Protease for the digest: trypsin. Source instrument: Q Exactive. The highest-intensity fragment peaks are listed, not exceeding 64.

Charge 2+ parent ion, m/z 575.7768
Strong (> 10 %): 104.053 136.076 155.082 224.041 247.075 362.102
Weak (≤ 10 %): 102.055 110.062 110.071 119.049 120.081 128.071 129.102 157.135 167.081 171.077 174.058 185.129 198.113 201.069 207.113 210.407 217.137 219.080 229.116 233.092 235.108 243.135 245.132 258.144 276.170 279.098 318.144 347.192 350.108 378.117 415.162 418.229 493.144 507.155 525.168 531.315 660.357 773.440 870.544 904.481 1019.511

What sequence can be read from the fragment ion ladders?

With m/z 575.7768 and charge 2+, the precursor has a neutral mass of 1149.539 Da.

y series, C-terminal end first, starting from the mass of water plus a proton (19.018):
y? 347.192: +328.174 = a gap that this step does not resolve
y? 418.229: +71.037 = A
y? 531.315: +113.086 = L/I
y? 660.357: +129.042 = E
y? 773.440: +113.083 = L/I
y? 904.481: +131.041 = M
y? 1019.511: +115.030 = D
From the end of the y ladder to the whole peptide (MH+): 131.04 = M

b-ion ladder, read starting at the N-terminus, from a single proton (1.007):
b2 247.075: +246.068 = a gap that could be D + M
b3 378.117: +131.042 = M

Putting the steps together: MDMLELA<328.174>. This is not a full sequence. L = Leu or Ile.

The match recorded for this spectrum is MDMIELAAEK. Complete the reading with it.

The gap of 328.174 is AEK, calculated 328.175.
Whole peptide: calculated 1149.541 Da, measured 1149.539.

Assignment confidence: 99%
What each peak is: 102.055 imm. E, 104.053 imm. M, 129.102 y1-18, 219.080 a2, 247.075 b2, 258.144 y2-18, 347.192 y3, 378.117 b3, 418.229 y4, 531.315 y5, 660.357 y6, 773.440 y7, 904.481 y8, 1019.511 y9